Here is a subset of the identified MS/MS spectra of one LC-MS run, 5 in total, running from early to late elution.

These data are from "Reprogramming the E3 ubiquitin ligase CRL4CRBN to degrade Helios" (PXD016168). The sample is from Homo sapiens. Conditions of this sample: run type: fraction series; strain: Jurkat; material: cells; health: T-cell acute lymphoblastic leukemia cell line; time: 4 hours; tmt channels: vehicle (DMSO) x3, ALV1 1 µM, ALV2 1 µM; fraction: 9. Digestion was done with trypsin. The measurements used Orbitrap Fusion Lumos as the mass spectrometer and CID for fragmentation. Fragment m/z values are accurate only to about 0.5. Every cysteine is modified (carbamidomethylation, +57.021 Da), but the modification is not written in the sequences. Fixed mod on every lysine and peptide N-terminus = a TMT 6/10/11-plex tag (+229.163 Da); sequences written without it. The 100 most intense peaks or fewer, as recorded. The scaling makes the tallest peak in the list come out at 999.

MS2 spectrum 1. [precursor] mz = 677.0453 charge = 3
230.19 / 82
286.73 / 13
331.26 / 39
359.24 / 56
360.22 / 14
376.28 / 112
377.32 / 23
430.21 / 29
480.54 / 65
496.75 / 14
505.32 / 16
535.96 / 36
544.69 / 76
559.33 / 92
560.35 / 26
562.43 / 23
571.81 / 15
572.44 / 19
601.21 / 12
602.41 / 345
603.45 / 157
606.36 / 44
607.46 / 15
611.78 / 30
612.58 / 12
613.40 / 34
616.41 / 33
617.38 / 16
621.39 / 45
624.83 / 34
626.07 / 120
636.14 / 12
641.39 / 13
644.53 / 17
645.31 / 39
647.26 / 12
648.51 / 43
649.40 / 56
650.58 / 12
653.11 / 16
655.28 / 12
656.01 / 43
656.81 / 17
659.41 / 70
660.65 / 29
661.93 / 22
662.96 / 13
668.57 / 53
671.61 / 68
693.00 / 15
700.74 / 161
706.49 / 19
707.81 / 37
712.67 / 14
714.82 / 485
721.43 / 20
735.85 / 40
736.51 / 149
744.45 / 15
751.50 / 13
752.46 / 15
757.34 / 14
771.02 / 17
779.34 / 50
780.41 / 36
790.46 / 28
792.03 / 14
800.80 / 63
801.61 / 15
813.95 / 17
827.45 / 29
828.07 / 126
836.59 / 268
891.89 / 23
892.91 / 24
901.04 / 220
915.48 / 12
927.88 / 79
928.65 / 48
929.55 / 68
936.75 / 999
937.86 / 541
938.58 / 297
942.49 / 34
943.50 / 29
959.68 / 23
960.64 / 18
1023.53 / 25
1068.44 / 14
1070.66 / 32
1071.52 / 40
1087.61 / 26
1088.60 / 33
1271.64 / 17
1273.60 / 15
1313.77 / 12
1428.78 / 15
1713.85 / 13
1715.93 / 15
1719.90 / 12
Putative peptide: EAEGYYQKPEK - confident
Theoretical neutral mass: 2028.1136 Da; Measured neutral mass: 2028.114 Da
Ion assignments: 376.28: y1 +K, 602.41: y3 +PE, 959.68: y4 +K, 480.54: y4 2+, 1087.61: y5 +Q, 544.69: y5 2+, 626.07: y6 2+ +Y, 735.85: y8 2+ +GY, 800.80: y9 2+ +E, 430.21: b2 +EA, 559.33: b3 +E, 616.41: b4 +G, 779.34: b5 +Y, 942.49: b6 +Y, 714.82: b8 2+ +QK, 331.26: a1, 377.32: y1 isotope, 560.35: b3 isotope, 603.45: y3 isotope, 617.38: b4 isotope

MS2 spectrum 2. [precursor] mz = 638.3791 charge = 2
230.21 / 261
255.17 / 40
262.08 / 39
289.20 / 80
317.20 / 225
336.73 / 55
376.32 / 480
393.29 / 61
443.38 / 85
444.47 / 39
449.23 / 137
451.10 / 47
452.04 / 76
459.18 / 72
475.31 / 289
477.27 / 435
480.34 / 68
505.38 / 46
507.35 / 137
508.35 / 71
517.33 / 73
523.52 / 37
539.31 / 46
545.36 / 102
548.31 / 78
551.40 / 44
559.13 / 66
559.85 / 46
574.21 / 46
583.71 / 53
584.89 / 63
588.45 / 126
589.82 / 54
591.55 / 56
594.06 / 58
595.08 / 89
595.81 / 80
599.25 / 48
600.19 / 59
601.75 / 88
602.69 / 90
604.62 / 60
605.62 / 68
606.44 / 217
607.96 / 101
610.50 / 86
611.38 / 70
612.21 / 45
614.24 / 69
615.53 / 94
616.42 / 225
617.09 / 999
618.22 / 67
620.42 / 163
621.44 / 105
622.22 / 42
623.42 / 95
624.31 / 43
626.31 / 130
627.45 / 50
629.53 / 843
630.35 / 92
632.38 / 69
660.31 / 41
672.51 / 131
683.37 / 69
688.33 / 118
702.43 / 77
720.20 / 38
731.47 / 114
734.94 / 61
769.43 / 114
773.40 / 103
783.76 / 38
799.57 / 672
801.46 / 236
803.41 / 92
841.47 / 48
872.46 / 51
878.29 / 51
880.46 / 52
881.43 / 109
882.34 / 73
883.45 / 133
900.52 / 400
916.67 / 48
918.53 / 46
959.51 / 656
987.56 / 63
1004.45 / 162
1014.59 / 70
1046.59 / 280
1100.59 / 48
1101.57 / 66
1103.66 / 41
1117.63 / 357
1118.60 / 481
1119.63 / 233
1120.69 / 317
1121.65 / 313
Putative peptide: SCPNIVK - confident
Theoretical neutral mass: 1274.7422 Da; Measured neutral mass: 1274.744 Da
Ion assignments: 376.32: y1 +K, 475.31: y2 +V, 588.45: y3 +I, 702.43: y4 +N, 799.57: y5 +P, 959.51: y6 +C, 480.34: y6 2+, 317.20: b1 +S, 477.27: b2 +C, 688.33: b4 +PN, 801.46: b5 +I, 900.52: b6 +V, 459.18: b2-H2O, 883.45: b6-NH3, 289.20: a1, 449.23: a2, 773.40: a5, 629.53: precursor-H2O 2+

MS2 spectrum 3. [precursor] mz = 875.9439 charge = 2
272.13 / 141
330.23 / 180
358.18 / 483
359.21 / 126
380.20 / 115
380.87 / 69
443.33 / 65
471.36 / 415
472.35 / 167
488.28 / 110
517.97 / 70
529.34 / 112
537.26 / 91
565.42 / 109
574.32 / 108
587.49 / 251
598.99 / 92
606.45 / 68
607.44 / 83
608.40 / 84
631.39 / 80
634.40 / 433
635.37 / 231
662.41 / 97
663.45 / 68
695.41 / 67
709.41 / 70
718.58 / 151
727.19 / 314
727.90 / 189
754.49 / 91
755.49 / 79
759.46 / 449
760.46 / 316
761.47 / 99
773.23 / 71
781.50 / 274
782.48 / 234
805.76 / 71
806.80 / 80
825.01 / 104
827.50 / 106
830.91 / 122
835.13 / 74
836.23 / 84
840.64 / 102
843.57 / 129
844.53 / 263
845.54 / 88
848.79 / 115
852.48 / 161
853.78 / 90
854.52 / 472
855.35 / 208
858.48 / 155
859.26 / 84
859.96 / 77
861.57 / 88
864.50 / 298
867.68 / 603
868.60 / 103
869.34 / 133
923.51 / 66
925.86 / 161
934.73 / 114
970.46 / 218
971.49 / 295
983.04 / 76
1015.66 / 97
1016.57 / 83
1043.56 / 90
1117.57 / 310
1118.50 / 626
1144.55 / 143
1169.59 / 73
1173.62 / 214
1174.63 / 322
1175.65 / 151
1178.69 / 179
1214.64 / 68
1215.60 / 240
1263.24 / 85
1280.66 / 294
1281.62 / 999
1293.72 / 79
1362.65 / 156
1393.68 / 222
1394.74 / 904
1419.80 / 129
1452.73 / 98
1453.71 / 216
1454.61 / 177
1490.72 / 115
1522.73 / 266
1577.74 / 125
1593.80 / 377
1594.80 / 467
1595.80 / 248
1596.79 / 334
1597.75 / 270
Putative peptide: QLYFTCTAFGASR - confident
Theoretical neutral mass: 1749.8711 Da; Measured neutral mass: 1749.873 Da
Ion assignments: 537.26: y5, 608.40: y6 +A, 709.41: y7 +T, 869.34: y8 +C, 970.46: y9 +T, 1117.57: y10 +F, 1280.66: y11 +Y, 1393.68: y12 +L, 358.18: b1 +Q, 471.36: b2 +L, 634.40: b3 +Y, 781.50: b4 +F, 1214.64: b8, 864.50: b5-H2O, 330.23: a1, 443.33: a2, 606.45: a3, 854.52: a5, 359.21: b1 isotope, 472.35: b2 isotope, 635.37: b3 isotope

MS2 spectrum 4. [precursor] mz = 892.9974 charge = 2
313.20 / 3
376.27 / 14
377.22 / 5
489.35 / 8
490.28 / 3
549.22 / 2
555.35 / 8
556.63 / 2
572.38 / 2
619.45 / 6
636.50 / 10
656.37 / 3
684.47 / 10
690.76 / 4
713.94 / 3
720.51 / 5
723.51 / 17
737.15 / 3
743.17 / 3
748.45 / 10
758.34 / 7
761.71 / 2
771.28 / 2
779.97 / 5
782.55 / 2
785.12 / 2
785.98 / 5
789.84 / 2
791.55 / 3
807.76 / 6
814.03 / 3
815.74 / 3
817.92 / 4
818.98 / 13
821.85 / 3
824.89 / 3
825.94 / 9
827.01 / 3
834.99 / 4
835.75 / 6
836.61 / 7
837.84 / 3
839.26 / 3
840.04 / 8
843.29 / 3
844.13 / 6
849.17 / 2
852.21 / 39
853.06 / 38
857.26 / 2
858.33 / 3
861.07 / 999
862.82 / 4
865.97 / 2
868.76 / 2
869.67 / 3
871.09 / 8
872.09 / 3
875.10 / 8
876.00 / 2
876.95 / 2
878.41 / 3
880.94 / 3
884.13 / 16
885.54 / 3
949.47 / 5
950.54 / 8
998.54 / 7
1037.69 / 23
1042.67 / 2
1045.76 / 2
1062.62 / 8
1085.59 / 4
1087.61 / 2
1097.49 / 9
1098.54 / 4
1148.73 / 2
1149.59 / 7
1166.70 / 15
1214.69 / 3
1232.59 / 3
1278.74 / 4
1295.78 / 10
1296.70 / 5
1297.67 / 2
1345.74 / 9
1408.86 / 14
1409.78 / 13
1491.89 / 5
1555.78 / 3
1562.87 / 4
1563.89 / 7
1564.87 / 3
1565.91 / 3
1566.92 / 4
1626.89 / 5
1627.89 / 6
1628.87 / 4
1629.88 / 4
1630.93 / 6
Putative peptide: M[Oxidation]LEESNLSFLK - fairly confident
Theoretical neutral mass: 1783.9796 Da; Measured neutral mass: 1783.980 Da
Ion assignments: 1037.69: y7

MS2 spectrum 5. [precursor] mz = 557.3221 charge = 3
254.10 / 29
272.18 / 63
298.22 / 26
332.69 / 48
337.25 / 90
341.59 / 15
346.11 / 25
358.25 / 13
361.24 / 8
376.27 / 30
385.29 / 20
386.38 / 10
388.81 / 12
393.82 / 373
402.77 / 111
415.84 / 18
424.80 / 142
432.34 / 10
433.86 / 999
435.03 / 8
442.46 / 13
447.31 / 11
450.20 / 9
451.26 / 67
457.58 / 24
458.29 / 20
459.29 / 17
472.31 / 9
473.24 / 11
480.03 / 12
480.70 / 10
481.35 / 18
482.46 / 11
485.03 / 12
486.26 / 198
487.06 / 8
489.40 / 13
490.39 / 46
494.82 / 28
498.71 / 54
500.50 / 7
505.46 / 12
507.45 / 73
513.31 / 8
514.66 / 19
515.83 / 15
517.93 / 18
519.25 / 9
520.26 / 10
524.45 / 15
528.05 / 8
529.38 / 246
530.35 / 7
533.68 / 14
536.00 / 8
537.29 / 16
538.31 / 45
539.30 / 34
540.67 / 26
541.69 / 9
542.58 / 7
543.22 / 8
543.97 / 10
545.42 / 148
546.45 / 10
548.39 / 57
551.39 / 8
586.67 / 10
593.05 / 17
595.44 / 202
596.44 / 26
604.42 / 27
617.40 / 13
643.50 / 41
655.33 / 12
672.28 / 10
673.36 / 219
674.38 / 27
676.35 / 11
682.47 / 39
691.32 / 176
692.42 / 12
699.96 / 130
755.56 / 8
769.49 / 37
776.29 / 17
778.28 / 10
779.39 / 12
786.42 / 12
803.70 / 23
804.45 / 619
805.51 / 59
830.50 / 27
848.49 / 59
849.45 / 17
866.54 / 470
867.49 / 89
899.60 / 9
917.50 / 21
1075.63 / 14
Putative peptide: GVSMSLPSSPLLPR - confident
Theoretical neutral mass: 1668.9436 Da; Measured neutral mass: 1668.944 Da
Ion assignments: 272.18: y2 +PR, 595.44: y5 +PLL, 298.22: y5 2+, 682.47: y6 +S, 769.49: y7 +S, 866.54: y8 +P, 433.86: y8 2+, 490.39: y9 2+ +L, 604.42: b4, 691.32: b5 +S, 804.45: b6 +L, 402.77: b6 2+, 451.26: b7 2+ +P, 494.82: b8 2+ +S, 538.31: b9 2+ +S, 699.96: b12 2+ +PLL, 254.10: y2-H2O, 376.27: y7-H2O 2+, 848.49: y8-H2O, 424.80: y8-H2O 2+, 673.36: b5-H2O, 529.38: b9-H2O 2+, 486.26: b8-H2O 2+ or b8-NH3 2+, 596.44: y5 isotope, 674.38: b5-H2O isotope, 692.42: b5 isotope, 805.51: b6 isotope, 849.45: y8-H2O isotope, 867.49: y8 isotope